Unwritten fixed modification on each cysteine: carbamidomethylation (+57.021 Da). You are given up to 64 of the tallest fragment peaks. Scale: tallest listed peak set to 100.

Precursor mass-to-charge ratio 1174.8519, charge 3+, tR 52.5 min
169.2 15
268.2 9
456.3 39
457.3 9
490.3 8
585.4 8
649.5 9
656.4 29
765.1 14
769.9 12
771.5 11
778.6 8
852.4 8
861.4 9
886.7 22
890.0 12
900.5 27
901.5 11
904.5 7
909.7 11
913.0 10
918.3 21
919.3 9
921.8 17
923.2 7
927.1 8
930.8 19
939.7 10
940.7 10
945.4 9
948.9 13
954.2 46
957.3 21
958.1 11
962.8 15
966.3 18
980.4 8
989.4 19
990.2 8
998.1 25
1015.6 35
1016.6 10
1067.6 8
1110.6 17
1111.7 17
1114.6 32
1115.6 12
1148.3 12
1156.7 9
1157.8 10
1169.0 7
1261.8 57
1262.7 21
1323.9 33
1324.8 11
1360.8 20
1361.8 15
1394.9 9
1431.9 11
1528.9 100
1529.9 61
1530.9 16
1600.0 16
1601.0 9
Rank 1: QGTGYM[Oxidation]VGHHTMSSTM[Oxidation]GGAAPAVFVDEDAEPSPR
Estimated confidence: toss-up, 50%
Alternatives: QGTGYM[Oxidation]VGHHTM[Oxidation]SSTMGGAAPAVFVDEDAEPSPR [long shot, 30%]; QGTGYMVGHHTM[Oxidation]SSTM[Oxidation]GGAAPAVFVDEDAEPSPR [long shot, 10%]
The doubt is over which residue is modified.
Observed mass: 3521.534 Da
Matched peaks (top candidate):
b2-17 169.2
y4 456.3
y4 iso1 457.3
b5-17 490.3
y5 585.4
y6 656.4
y14^2 765.1
y7 771.5
y8 900.5
y8 iso1 901.5
b18^2 927.1
b19^2 962.8
b29^3 980.4
b20^2 998.1
y9 1015.6
y9 iso1 1016.6
b10-17 1067.6
y10 1114.6
y10 iso1 1115.6
precursor-18^3 1169.0
y11 1261.8
y11 iso1 1262.7
y12 1360.8
y12 iso1 1361.8
y13 1431.9
y14 1528.9
y14 iso1 1529.9
y15 1600.0
y15 iso1 1601.0

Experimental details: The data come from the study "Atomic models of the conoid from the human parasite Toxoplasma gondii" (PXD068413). Sample species: Toxoplasma gondii. Enzyme used for proteolysis: trypsin. Measured on Orbitrap Eclipse. Fragments were measured at unit resolution, so match them within 0.5 m/z.